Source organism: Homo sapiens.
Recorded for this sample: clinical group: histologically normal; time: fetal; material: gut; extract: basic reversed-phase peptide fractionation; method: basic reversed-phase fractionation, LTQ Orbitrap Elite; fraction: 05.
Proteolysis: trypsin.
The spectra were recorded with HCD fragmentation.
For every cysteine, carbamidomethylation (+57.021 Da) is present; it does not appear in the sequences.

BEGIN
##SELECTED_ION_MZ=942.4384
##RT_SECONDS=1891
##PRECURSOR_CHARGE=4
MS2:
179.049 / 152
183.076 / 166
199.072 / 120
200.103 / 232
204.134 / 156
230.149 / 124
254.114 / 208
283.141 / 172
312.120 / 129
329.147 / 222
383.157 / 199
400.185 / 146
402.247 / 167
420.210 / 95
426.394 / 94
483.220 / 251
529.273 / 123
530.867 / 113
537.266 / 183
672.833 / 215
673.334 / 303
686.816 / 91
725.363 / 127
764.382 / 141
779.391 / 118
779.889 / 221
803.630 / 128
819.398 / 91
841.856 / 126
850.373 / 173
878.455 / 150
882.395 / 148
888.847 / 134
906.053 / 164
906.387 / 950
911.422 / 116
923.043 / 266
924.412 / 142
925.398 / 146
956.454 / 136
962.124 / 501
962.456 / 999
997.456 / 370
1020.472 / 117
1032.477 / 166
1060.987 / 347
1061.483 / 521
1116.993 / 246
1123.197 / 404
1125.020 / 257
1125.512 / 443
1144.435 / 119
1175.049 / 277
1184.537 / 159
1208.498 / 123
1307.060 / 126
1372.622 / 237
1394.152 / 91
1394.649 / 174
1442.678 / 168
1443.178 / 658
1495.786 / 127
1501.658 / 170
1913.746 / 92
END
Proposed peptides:
1. AQEAPGQAEPPAAAEVQGAGN(deam)ENEPREADKSHPEQR (prob. 70%)
2. AQEAPGQAEPPAAAEVQ(deam)GAGNENEPREADKSHPEQR (prob. 15%)
3. AQEAPGQAEPPAAAEVQGAGNEN(deam)EPREADKSHPEQR (prob. 5%)
Organism: Homo sapiens
Fragment assignments, assuming the first: b2-NH3 at 183.076, b2 at 200.103, int(PGQ) at 283.141, b3-NH3 at 312.120, b3 at 329.147, b4-NH3 at 383.157, b4 at 400.185, int(PGQAE) at 483.220, y4 at 529.273, int(PPAAAE) at 537.266, y12²⁺ at 725.363, b9 at 882.395, y15²⁺ at 911.422, y27³⁺ at 962.456, y17²⁺ at 997.456, y19²⁺ at 1061.483, y20-NH3²⁺ at 1116.993, y32³⁺ at 1123.197, y20²⁺ at 1125.512, y21²⁺ at 1175.049, y26²⁺ at 1394.649, y27²⁺ at 1443.178